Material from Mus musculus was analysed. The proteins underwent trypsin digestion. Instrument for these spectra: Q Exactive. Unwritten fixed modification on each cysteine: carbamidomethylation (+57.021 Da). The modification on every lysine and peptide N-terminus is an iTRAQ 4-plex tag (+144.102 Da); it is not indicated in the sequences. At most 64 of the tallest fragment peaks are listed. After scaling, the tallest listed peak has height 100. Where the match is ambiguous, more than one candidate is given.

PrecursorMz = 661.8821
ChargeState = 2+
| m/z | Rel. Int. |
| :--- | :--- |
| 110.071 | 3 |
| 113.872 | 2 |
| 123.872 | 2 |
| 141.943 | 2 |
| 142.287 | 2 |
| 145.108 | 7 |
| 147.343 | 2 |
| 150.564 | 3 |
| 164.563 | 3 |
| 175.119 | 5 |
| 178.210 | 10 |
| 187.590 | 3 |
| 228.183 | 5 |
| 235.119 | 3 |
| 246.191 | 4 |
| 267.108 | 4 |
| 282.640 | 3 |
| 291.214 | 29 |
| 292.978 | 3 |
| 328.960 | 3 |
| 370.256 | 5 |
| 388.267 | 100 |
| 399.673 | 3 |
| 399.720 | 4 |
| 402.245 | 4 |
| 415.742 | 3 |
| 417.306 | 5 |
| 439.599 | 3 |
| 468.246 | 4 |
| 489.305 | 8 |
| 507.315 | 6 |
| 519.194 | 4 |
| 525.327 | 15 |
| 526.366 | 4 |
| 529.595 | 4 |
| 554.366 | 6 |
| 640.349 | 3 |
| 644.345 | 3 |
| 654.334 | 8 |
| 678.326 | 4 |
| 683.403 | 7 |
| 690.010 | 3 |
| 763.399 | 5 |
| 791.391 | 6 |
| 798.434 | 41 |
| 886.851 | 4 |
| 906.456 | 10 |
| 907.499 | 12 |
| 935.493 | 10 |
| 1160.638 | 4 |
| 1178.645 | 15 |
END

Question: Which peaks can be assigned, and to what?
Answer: 291.214 (y1 +K) | 388.267 (y2 +P) | 525.327 (y3 +H) | 640.349 (y4 +D) | 906.456 (y6 +HE) | 417.306 (b1 +K) | 554.366 (b2 +H) | 683.403 (b3 +E) | 798.434 (b4 +D) | 399.720 (b4++) | 935.493 (b5 +H) | 468.246 (b5++) | 370.256 (y2-H2O) | 507.315 (y3-H2O) | 526.366 (a2) | 907.499 (a5) | 235.119 (int(HP)) | 267.108 (int(HE)) | 519.194 (int(HEDH)) | 110.071 (Imm-H) | 145.108 (intact tag)

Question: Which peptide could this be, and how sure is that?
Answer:
  KHEDHPK: 99%

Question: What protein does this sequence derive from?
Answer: Nucleobindin-2 (Nucb2, P81117), residues 213 to 219.